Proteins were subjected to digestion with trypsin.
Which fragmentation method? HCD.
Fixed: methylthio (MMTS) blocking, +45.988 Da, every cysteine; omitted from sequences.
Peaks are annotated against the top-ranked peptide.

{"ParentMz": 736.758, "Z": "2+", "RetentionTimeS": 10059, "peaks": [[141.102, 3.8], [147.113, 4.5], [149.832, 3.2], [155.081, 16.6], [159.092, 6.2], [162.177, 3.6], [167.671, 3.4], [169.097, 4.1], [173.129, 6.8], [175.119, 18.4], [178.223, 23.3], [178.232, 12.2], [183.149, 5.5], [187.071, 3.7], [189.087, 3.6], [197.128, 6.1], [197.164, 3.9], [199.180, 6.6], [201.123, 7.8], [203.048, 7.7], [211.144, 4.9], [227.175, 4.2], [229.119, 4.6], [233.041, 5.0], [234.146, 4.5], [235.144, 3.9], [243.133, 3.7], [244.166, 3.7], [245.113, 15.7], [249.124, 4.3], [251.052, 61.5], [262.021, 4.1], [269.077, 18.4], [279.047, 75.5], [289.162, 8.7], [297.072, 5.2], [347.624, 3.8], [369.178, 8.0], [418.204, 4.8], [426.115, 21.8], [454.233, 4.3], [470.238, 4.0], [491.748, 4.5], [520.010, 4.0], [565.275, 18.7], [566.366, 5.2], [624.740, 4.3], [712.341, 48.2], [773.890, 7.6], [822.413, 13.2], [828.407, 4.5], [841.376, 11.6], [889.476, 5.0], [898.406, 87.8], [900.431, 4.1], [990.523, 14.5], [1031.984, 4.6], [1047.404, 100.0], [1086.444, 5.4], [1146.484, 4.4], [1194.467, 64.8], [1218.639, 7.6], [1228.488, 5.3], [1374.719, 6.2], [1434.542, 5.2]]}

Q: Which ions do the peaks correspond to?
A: 1047.404 -> y8; 898.406 -> y7; 279.047 -> b2; 1194.467 -> y9; 251.052 -> a2; 712.341 -> y5; 426.115 -> b3; 565.275 -> y4; 175.119 -> y1; 269.077 -> internal FC-CO; 841.376 -> y6; 289.162 -> y2; 297.072 -> internal FC; 418.204 -> y3; 187.071 -> internal GE

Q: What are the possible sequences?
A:
- CEFCGEFFENR (secure, 99%)

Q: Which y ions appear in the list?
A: y1, y2, y3, y4, y5, y6, y7, y8 and y9.

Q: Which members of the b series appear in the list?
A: b2 and b3.